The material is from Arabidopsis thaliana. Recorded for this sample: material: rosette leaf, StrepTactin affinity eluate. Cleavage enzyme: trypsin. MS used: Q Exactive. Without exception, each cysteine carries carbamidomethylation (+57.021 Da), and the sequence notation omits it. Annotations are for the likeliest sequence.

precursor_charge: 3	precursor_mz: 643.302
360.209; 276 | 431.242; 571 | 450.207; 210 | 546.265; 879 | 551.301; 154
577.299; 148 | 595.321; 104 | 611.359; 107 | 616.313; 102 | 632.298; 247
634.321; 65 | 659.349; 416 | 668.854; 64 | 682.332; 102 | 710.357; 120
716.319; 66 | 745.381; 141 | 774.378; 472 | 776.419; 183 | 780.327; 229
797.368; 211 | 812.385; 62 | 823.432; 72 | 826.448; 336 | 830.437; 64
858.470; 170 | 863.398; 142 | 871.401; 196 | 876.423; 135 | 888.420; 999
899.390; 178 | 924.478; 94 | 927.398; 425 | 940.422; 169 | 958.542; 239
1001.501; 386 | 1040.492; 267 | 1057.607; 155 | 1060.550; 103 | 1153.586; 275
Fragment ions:
  431.242 y5
  546.265 y6 +D
  659.349 y7 +L
  774.378 y8 +D
  888.420 y9 +N
  1001.501 y10 +I
  780.327 b6
  927.398 b7 +F
  1040.492 b8 +I
  871.401 y9-NH3
  863.398 b7-CH4SO
Top candidate: GK[Methyl]M[Oxidation]CCLFINDLDAGAGR
Conf.: tentative